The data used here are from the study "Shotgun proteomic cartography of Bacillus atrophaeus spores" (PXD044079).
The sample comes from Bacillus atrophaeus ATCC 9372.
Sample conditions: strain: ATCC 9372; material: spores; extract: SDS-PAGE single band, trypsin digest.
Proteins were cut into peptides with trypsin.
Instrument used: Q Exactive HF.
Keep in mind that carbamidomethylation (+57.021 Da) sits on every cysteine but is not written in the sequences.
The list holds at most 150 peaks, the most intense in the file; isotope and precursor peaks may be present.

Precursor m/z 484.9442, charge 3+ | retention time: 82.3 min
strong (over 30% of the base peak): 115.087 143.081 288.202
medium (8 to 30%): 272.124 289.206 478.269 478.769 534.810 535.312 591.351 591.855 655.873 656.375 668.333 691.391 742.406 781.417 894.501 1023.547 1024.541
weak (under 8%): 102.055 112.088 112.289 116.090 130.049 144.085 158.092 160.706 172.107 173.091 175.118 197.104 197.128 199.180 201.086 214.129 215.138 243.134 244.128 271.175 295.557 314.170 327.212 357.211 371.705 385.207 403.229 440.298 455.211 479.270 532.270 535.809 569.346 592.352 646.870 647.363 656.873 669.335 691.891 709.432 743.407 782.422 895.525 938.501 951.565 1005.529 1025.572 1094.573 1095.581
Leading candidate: AAELLGRPLEDLR
Conf.: high
Monoisotopic mass: 1451.8096 Da | Bonds covered: 10 of 12 | Protein match: Acetate kinase (ackA, A0ABN3ZCA5) | Residues: 189-201
Interpreted peaks: imm E = 102.055, imm R-NH3 = 112.088, a2 = 115.087, a2+i = 116.090, b2 = 143.081, b2+i = 144.085, y1-NH3 = 158.092, internal AE-CO = 173.091, y1 = 175.118, internal AE = 201.086, internal GR = 214.129, internal EL-CO = 215.138, internal EL = 243.134, a3 = 244.128, y2-NH3 = 271.175, b3 = 272.124, y2 = 288.202, y2+i = 289.206, internal AEL = 314.170, internal LGR = 327.212, a4 = 357.211, y6²⁺ = 371.705, b4 = 385.207, y3 = 403.229, internal LLGR = 440.298, internal PLED = 455.211, y8²⁺ = 478.269, y8²⁺+i = 478.769, y8²⁺+2i = 479.270, y4 = 532.270, y9²⁺ = 534.810, y9²⁺+i = 535.312, y9²⁺+2i = 535.809, y10²⁺ = 591.351, y10²⁺+i = 591.855, y10²⁺+2i = 592.352, y11-H2O²⁺ = 646.870, y11-NH3²⁺ = 647.363, y11²⁺ = 655.873, y11²⁺+i = 656.375, y11²⁺+2i = 656.873, y12²⁺ = 691.391, y12²⁺+i = 691.891, y6 = 742.406, y6+i = 743.407, y8-NH3 = 938.501